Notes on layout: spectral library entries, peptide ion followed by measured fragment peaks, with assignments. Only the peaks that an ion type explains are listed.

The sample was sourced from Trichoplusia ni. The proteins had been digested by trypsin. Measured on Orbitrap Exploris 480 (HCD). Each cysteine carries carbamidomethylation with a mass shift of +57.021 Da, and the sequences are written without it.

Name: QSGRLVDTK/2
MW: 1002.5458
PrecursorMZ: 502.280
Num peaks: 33
129.102 40 y1-H2O
130.086 18 y1-NH3
147.113 32 y1
188.103 4 a2
216.099 1 b2
230.150 17 y2-H2O
231.134 2 y2-NH3
248.160 93 y2
345.175 2 y3-H2O
363.188 6 y3
369.698 12 b7-H2O^2+
412.195 5 b4-NH3
420.223 3 b8-H2O^2+
429.225 3 b4
462.260 2 y4
493.273 27 precursor-H2O^2+
493.770 30 precursor-NH3^2+
514.311 2 a5
525.279 7 b5-NH3
542.307 2 b5
575.338 2 y5
613.377 4 a6
624.347 5 b6-NH3
641.372 8 b6
738.389 13 b7-H2O
739.374 43 b7-NH3
756.399 100 b7
770.456 2 y7-H2O
788.464 6 y7
839.438 2 b8-H2O
840.428 6 b8-NH3
857.449 9 b8
875.491 10 y8
Chance of being right: 0.99

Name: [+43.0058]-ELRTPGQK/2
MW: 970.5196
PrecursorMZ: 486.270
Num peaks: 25
129.102 100 y1-H2O
130.086 52 y1-NH3
145.061 21 a1
147.113 72 y1
173.056 47 b1
258.145 27 a2
275.172 7 y2
332.193 9 y3
391.731 15 y7-NH3^2+
400.242 49 y7^2+
412.223 9 y4-NH3
429.246 17 y4
442.243 15 b3
477.262 9 precursor-H2O^2+
477.755 44 precursor-NH3^2+
515.294 9 a4
530.292 8 y5
543.288 26 b4
669.371 11 y6-NH3
686.394 15 y6
697.363 50 b6
797.429 20 a7
799.482 13 y7
808.397 10 b7-NH3
825.423 46 b7
Chance of being right: 0.90

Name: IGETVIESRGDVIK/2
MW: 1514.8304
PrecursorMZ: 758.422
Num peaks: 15
129.102 28 y1-H2O
147.113 40 y1
171.113 26 b2
260.196 20 y2
383.191 26 b4-H2O
482.258 20 b5-H2O
608.847 24 y11^2+
701.881 43 y13^2+
774.444 20 y7
903.491 62 y8
1016.578 100 y9
1115.646 29 y10
1157.583 54 b11
1256.654 55 b12
1369.732 25 b13
Chance of being right: 0.99